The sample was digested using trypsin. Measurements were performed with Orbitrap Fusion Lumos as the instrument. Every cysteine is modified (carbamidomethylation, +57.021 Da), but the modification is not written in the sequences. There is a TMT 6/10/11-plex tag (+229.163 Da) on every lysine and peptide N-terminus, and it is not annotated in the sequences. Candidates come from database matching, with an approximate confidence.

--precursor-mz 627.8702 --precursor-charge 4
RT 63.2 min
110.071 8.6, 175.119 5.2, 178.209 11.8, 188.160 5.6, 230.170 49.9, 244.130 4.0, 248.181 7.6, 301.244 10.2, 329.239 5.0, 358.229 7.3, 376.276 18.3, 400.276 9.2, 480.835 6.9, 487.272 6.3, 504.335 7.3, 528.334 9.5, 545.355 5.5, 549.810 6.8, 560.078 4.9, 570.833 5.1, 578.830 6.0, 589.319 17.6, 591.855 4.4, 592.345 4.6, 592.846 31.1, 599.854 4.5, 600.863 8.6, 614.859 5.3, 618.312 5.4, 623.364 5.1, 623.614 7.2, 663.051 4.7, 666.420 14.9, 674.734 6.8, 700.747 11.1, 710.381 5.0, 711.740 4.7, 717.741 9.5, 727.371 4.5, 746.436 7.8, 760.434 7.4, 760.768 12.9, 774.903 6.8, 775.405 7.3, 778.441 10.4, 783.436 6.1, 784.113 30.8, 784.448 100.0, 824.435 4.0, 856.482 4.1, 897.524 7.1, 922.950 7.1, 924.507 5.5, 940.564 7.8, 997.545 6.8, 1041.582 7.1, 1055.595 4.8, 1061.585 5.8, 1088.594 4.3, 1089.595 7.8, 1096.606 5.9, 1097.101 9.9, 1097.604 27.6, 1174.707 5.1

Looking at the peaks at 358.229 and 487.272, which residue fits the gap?
Observed 129.043, residue mass 129.043, matched to glutamate (E).

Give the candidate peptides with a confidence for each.
QEMSKDLEEVKQK
Assignment confidence: 0.99

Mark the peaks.
  376.28 y1+ +K
  504.34 y2+ +Q
  480.84 y4++ +VK
  545.36 y5++ +E
  666.42 y7++ +LE
  674.73 y11+++
  358.23 b1+ +Q
  487.27 b2+ +E
  618.31 b3+ +M
  589.32 b6++ +SKD
  710.38 b8++ +LE
  774.90 b9++ +E
  824.44 b10++ +V
  711.74 b12+++ +KQ
  623.36 parent-H2O++++
  623.61 parent-NH3++++
  230.17 cleaved tag
  775.41 b9++ isotope

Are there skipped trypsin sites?
Yes, 2; the enzyme did not cut after K5 and K11.

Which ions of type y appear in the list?
y1, y2, y4, y5, y7 and y11.

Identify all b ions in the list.
b1, b2, b3, b6, b8, b9, b10 and b12.

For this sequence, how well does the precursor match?
Calculated m/z 627.8683 implies an error of +3.0 ppm.